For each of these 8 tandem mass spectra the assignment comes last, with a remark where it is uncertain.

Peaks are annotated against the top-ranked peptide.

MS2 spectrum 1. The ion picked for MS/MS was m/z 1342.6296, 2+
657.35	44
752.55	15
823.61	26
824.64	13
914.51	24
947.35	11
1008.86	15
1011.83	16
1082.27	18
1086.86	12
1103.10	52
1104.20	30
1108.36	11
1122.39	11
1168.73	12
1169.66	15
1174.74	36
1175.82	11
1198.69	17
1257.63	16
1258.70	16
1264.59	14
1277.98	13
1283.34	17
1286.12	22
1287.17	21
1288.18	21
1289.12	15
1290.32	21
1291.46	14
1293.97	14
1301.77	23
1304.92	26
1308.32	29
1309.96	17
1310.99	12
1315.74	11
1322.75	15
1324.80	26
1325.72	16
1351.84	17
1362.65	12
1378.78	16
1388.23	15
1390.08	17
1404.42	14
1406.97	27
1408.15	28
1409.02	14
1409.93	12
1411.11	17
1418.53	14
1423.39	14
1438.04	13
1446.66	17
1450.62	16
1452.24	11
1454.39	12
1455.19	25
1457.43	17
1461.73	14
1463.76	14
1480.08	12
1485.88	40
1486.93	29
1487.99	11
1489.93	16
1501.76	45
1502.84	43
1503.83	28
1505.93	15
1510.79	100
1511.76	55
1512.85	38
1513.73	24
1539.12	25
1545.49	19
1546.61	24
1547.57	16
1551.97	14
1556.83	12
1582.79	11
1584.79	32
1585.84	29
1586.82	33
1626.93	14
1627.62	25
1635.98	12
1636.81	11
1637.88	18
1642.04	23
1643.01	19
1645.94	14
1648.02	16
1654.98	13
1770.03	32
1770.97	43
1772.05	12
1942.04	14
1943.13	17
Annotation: 657.35: y6, 914.51: b13, 1198.69: b17, 1257.63: y14, 1485.88: y18, 1486.93: y18 isotope, 1584.79: y19, 1585.84: y19 isotope, 1642.04: y20, 1643.01: y20 isotope, 1654.98: b25, 1770.03: y22, 1942.04: y24, 1943.13: y24 isotope
Best hit: VGGGGGGGSGVGDGAGVGGGGGGGGSGLDSPLQGR picked at isotope +1
Posterior probability: 0.60
Next best: none of these (prob. 0.40)
Measured neutral mass: 2683.245 Da (M+1 peak)

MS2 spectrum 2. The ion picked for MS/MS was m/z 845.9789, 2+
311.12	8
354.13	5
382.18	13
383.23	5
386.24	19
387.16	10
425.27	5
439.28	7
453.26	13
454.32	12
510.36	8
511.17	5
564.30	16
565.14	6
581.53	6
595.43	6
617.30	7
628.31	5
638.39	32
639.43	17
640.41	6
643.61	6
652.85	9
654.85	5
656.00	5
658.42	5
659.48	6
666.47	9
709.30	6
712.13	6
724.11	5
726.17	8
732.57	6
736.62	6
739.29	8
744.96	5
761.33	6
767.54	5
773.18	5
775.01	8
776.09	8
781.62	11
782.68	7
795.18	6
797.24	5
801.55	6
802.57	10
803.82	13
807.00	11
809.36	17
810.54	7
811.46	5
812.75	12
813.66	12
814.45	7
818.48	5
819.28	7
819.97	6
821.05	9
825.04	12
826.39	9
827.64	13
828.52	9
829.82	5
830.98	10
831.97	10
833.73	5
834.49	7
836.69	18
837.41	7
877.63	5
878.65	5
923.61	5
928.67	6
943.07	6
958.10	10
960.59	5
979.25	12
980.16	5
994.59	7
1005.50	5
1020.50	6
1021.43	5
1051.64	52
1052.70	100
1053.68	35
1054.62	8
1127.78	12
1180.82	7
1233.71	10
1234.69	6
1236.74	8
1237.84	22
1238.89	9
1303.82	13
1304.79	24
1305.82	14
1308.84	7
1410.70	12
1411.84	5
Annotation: 311.12: b4, 382.18: b5, 383.23: b5 isotope, 386.24: y4, 425.27: a6, 453.26: b6, 638.39: b8, 639.43: b8 isotope, 877.63: b11, 1051.64: y13, 1236.74: y15, 1303.82: b17
Best hit: APAAAAGKPAAAAAAAAPAAK picked at isotope +2
Posterior probability: 0.99
Next best: none in contention
Matched intensity: 19% | Backbone bonds with an ion: 6 of 20 | Measured neutral mass: 1689.943 Da (M+2 peak)

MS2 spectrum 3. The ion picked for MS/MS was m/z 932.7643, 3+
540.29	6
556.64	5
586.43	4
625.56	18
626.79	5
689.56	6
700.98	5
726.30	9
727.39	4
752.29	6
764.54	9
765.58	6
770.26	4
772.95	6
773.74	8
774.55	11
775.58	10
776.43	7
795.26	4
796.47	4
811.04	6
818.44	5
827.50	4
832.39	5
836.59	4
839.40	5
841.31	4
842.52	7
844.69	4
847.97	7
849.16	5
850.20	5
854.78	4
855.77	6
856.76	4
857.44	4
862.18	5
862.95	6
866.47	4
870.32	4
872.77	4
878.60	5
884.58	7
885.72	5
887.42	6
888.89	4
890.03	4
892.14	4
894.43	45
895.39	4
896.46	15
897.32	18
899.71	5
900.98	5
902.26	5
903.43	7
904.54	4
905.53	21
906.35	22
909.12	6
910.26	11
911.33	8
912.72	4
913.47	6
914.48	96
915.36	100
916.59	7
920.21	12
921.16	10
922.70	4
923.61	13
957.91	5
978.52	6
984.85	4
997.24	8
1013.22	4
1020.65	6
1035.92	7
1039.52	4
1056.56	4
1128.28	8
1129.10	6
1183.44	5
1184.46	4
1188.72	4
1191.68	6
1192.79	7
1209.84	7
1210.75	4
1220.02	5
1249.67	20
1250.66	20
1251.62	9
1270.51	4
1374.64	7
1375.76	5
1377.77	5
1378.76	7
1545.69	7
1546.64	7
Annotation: 540.29: y4, 625.56: y10^2, 726.30: y5, 727.39: y5 isotope, 770.26: b13, 773.74: b23^2, 839.40: y6, 910.26: y7, 911.33: y7 isotope, 1039.52: y8, 1128.28: b29^2, 1183.44: b20, 1184.46: b20 isotope, 1249.67: y10, 1250.66: y10 isotope, 1270.51: b21, 1378.76: y11, 1546.64: b23
Best hit: GGGGGAGGGGGGAGGGGGGASFQ(deam)PLEALWYETK picked at isotope +1
Posterior probability: 0.70
Next best: GGGGGAGGGGGGAGGGGGGASFQPLEALWYETK picked at isotope +2 (prob. 0.20)
The extra dalton could be deamidation or an isotope peak.
Measured neutral mass: 2795.271 Da (M+1 peak)

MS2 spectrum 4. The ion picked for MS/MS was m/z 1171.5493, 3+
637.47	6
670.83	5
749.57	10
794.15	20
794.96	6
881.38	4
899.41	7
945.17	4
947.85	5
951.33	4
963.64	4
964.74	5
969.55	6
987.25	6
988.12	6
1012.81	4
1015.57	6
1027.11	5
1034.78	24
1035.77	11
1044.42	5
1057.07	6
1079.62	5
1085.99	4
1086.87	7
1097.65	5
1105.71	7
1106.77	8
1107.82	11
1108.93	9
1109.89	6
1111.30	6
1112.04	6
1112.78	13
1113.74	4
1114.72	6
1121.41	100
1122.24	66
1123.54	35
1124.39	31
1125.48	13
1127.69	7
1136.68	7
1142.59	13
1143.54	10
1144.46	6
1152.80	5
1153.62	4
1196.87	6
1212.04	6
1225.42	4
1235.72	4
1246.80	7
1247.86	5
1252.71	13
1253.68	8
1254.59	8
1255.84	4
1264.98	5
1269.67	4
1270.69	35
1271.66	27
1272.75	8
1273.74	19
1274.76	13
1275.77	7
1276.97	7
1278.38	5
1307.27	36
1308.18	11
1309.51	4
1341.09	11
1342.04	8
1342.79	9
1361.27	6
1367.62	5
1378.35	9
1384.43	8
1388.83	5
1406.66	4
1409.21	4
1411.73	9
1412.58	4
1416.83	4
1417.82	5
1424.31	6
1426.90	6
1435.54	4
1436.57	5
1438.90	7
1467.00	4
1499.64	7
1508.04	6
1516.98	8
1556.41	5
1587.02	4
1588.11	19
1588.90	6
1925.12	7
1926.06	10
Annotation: 794.15: y15^2, 899.41: b11, 963.64: y8, 987.25: y21^2, 1015.57: y22^2, 1034.78: y9, 1035.77: y9 isotope, 1105.71: y10, 1121.41: y25^2, 1142.59: b13, 1143.54: b13 isotope, 1252.71: b14-H2O, 1270.69: b14, 1271.66: b14 isotope, 1273.74: y12, 1278.38: y27^2, 1367.62: b15, 1388.83: y13, 1587.02: y15
Best hit: SSPGNAGADAAGWQPGGGGGGGGTPTDPAAAQQQVLYGK picked at isotope +2
Posterior probability: 0.85
Next best: none of these (prob. 0.15)
Matched intensity: 32% | Backbone bonds with an ion: 13 of 38 | Measured neutral mass: 3511.626 Da (M+2 peak)

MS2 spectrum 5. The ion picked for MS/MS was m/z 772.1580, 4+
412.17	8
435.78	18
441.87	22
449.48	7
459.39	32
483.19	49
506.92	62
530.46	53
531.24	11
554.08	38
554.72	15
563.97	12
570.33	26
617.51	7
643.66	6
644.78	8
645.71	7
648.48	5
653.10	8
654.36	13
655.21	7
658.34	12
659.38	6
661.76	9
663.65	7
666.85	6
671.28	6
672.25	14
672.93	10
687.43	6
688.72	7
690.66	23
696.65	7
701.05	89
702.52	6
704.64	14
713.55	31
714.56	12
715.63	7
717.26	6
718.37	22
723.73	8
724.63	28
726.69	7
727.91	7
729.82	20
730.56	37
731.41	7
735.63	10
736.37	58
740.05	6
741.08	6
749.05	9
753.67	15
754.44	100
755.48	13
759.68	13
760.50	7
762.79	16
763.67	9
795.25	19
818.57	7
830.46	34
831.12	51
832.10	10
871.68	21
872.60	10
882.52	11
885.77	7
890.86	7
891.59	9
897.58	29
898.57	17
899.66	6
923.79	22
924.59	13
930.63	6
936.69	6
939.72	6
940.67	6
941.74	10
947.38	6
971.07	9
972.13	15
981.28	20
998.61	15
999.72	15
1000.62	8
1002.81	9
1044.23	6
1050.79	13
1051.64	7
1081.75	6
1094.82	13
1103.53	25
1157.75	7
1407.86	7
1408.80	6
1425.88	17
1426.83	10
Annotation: 506.92: b18^3, 530.46: b19^3, 554.08: b20^3, 653.10: b15^2, 658.34: y7, 659.38: y7 isotope, 672.93: b24^3, 713.55: y16^2, 749.05: y17^2, 759.68: b18^2, 795.25: b19^2, 830.46: b20^2, 871.68: b31^3, 897.58: y10, 898.57: y10 isotope, 923.79: b33^3, 936.69: b22^2, 971.07: b35^3 or y35-H2O^3, 998.61: y11, 999.72: b24-H2O^2, 1044.23: b25^2, 1094.82: b26^2, 1425.88: y16, 1426.83: y16 isotope
Best hit: RGRPPAAATAAAAAAAAAAAPDGSATPAANAGVAAR picked at isotope +1
Posterior probability: 0.99
Next best: none in contention
Matched intensity: 29% | Backbone bonds with an ion: 11 of 35 | Measured neutral mass: 3084.603 Da (M+1 peak)

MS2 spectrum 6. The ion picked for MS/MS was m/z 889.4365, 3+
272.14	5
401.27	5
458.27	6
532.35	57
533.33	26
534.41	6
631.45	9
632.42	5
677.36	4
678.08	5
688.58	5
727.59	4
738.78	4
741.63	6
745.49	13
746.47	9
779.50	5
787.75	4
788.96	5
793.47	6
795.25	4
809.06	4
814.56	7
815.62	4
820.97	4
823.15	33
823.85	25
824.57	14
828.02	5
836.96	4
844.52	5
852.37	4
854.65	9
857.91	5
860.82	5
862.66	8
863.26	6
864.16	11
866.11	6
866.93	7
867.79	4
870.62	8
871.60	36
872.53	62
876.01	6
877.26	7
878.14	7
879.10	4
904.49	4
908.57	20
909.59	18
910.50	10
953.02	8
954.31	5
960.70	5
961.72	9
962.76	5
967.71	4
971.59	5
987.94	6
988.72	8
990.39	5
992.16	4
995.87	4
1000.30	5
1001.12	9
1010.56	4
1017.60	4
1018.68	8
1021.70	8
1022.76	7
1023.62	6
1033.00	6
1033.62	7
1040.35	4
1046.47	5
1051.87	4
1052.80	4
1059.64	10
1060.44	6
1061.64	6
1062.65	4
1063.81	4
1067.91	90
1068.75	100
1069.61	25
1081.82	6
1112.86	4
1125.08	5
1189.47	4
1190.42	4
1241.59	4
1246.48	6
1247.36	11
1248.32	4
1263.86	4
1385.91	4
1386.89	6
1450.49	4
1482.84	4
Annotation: 272.14: a3, 532.35: y4, 533.33: y4 isotope, 631.45: y5, 745.49: y6, 795.25: b7, 823.15: b14^2, 908.57: y7, 1017.60: y16^2, 1021.70: y8, 1040.35: b9, 1067.91: b18^2
Best hit: NQGATC(cam)YMNSLLQYLYNVPLFR picked at isotope +1
Posterior probability: 0.90
Next best: none in contention
Matched intensity: 27% | Backbone bonds with an ion: 8 of 21 | Measured neutral mass: 2665.288 Da (M+1 peak)

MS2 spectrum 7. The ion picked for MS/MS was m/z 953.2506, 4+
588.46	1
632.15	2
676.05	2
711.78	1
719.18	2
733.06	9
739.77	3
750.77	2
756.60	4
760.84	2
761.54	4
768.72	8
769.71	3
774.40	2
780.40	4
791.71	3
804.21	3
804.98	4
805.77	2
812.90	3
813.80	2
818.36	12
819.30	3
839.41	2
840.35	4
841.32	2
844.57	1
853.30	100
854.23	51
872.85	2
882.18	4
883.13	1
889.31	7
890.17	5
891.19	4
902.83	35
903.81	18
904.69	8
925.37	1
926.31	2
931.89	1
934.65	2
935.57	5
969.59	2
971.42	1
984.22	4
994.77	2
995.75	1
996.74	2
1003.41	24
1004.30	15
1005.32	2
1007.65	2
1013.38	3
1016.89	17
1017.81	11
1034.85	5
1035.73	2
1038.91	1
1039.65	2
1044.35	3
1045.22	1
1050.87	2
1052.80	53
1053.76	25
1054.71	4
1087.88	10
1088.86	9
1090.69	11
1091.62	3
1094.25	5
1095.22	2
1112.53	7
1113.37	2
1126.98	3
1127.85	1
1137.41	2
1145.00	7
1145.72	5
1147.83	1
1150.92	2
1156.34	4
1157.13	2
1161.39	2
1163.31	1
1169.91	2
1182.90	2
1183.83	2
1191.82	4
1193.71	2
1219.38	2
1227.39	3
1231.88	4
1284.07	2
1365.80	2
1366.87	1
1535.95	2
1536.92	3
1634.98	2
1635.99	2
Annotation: 768.72: b15^2, 818.36: b16^2, 853.30: b17^2 or y16^2, 902.83: y17^2, 1003.41: b20^2, 1016.89: y19^2, 1052.80: b21^2, 1087.88: y21^2, 1535.95: b15, 1536.92: b15 isotope
Best hit: VGAWLLADMAHISGLVAADLVPSPFGFADVVTTTTHK picked at isotope +2
Posterior probability: 0.90
Next best: none in contention
Matched intensity: 42% | Backbone bonds with an ion: 5 of 36 | Measured neutral mass: 3808.973 Da (M+2 peak)

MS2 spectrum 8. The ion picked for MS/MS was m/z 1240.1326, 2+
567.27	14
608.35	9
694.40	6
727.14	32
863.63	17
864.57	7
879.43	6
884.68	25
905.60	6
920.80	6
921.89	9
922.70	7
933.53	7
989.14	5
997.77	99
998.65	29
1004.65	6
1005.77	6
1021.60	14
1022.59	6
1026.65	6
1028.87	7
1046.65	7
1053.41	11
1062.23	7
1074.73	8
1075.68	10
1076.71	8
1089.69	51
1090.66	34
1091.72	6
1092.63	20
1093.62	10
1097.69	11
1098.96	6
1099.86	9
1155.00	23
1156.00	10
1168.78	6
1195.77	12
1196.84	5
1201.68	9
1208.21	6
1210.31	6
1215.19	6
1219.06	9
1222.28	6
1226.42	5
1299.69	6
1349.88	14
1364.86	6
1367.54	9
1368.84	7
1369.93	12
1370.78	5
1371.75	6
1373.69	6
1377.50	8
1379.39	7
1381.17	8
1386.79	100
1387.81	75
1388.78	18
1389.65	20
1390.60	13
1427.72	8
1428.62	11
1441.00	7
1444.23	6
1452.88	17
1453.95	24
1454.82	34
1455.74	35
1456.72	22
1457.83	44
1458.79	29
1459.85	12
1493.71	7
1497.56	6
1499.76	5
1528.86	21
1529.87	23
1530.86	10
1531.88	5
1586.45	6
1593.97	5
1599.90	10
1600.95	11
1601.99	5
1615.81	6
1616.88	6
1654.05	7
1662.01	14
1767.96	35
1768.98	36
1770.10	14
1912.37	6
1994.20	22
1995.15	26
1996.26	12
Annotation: 567.27: y5, 694.40: b7-NH3, 863.63: y8, 864.57: y8 isotope, 879.43: b9, 884.68: y18^2, 933.53: b10-NH3, 997.77: y20^2, 1004.65: b11-NH3, 1021.60: b11, 1022.59: b11 isotope, 1062.23: y21^2, 1089.69: y10, 1090.66: y10 isotope, 1092.63: b12, 1093.62: b12 isotope, 1097.69: y22^2, 1201.68: y11-NH3, 1368.84: y13-H2O, 1371.75: b15-H2O, 1386.79: y13, 1387.81: y13 isotope, 1389.65: b15, 1390.60: b15 isotope, 1457.83: y14, 1458.79: y14 isotope, 1528.86: y15, 1529.87: y15 isotope, 1599.90: y16, 1600.95: y16 isotope, 1615.81: b17, 1616.88: b17 isotope, 1767.96: y18, 1768.98: y18 isotope, 1994.20: y20, 1995.15: y20 isotope
Best hit: AVNAEPEPAAAAPAEPEPAKPEPPK picked at isotope +1
Posterior probability: 0.99
Next best: none in contention
Matched intensity: 56% | Backbone bonds with an ion: 11 of 24 | Measured neutral mass: 2478.251 Da (M+1 peak)

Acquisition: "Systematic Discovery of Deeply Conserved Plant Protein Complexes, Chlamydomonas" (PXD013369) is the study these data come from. Species sampled: Chlamydomonas reinhardtii. Proteolysis: trypsin. Fragment masses are of low resolution, good to about 0.5 m/z.